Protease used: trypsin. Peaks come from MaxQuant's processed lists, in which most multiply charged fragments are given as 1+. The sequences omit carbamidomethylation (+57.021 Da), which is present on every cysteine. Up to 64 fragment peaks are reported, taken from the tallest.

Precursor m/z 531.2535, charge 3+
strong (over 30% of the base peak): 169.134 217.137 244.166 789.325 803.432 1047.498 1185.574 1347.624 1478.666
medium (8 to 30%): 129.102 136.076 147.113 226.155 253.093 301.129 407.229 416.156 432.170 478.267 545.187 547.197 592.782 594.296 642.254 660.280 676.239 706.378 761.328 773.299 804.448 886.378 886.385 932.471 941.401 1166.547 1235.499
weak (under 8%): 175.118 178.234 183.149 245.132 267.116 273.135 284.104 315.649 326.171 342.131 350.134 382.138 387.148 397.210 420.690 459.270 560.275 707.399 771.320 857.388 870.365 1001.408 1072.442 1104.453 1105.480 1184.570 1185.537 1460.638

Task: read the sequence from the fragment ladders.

The precursor m/z of 531.2535 at charge 3+ translates to a neutral mass of 1590.739 Da.

y ions, from the C-terminus, starting at water plus a proton (19.018):
y1 147.113: +128.095 = K
y2 244.166: +97.053 = P
y3 407.229: +163.063 = Y
y4 478.267: +71.038 = A
y6 706.378: +228.111 = tentatively D + L/I, or E + V, or M + P, order unknown
y7 803.432: +97.054 = P
y8 932.471: +129.039 = E
y9 1047.498: +115.027 = D
y10 1184.570: +137.072 = H
y11 1347.624: +163.054 = Y
y12 1478.666: +131.042 = M
Delta (MH+ - last y): 113.08 = L/I

Beginning at a proton (1.007), read the b ions from the N-terminus:
b2 245.132: +244.125 = tentatively F + P, or L/I + M, order unknown
b? 660.280: +415.148 = unidentified residues
b? 789.325: +129.045 = E
b? 886.378: +97.053 = P
b? 1185.537: +299.159 = tentatively L/I + W, order unknown
Final b -> MH+ less water: 388.20 = unidentified residues

From these steps alone: LMYHDEP[228.111 Da]AYPK. Each L may be isoleucine.

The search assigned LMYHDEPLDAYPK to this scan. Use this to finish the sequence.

LD accounts for the 228.111 gap (calc. 228.111).
The peptide's calculated mass is 1590.739 Da.

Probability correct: 0.99
Fragment annotation: 147.11 (y1) | 244.17 (y2) | 407.23 (y3) | 478.27 (y4) | 706.38 (y6) | 803.43 (y7) | 932.47 (y8) | 1047.50 (y9) | 1184.57 (y10) | 592.78 (y10^2+) | 1347.62 (y11) | 1478.67 (y12) | 245.13 (b2) | 660.28 (b5) | 789.33 (b6) | 886.38 (b7) | 1185.54 (b10) | 129.10 (y1-H2O) | 226.16 (y2-H2O) | 1166.55 (y10-H2O) | 771.32 (b6-H2O) | 217.14 (a2) | 761.33 (a6) | 253.09 (internal-HD) | 273.14 (internal-YH-CO) | 301.13 (internal-YH) | 326.17 (internal-PLD) | 342.13 (internal-DEP) | 350.13 (internal-DAY) | 382.14 (internal-HDE) | 397.21 (internal-PLDA) | 416.16 (internal-YHD) | 432.17 (internal-MYH) | 547.20 (internal-MYHD) | 560.28 (internal-PLDAY) | 136.08 (immonium Y)